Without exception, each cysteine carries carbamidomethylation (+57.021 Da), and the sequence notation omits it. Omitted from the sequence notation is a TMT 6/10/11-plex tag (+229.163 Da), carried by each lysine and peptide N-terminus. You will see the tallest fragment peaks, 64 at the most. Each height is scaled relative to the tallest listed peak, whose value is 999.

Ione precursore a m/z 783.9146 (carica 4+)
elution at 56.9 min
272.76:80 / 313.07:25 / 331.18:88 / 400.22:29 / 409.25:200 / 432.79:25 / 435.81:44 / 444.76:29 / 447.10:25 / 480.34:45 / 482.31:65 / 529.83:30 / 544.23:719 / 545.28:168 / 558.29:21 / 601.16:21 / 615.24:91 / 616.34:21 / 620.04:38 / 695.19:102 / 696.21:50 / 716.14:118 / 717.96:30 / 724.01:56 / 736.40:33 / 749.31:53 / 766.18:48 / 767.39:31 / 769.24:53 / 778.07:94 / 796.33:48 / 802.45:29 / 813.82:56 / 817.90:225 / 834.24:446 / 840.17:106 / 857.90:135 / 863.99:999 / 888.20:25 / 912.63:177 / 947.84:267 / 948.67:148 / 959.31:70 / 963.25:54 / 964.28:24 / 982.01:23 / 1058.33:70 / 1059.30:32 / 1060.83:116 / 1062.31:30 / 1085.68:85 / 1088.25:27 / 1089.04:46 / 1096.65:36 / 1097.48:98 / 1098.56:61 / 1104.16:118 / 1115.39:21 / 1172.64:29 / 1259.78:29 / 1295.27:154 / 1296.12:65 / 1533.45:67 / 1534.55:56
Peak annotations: b5 or b21³⁺ at 863.99; y3 at 544.23; b12²⁺ at 834.24; b14²⁺ at 947.84; b13²⁺ at 912.63; y3 iso1 at 545.28; b21²⁺ at 1295.27; b17²⁺ at 1104.16; b16²⁺ at 1060.83; y4 at 615.24; b1 at 331.18; y18²⁺ at 1085.68; y3²⁺ at 272.76; b6 at 963.25; b4 at 736.40; b20²⁺ at 1259.78; y2 at 447.10; b6 iso1 at 964.28; y4 iso1 at 616.34
Sequence: TQYNQVPSEDFERAPQSPTLAPAK
How sure: fairly confident, 90%
Monoisotopic mass: 3131.6293 Da; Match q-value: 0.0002; Species: Mus musculus; Measured neutral mass: 3131.629 Da; Order not fixed by the main ion series: Q2-N4, Q5-V6, P7-E12, P15-Q16, P18-L20, A23-K24

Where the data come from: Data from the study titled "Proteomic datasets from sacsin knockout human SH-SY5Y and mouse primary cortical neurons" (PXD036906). Organism(s): Mus musculus. Digestion of the proteins employed trypsin. The experiment used CID for fragmentation. The fragment scans are low resolution (about ±0.5 m/z).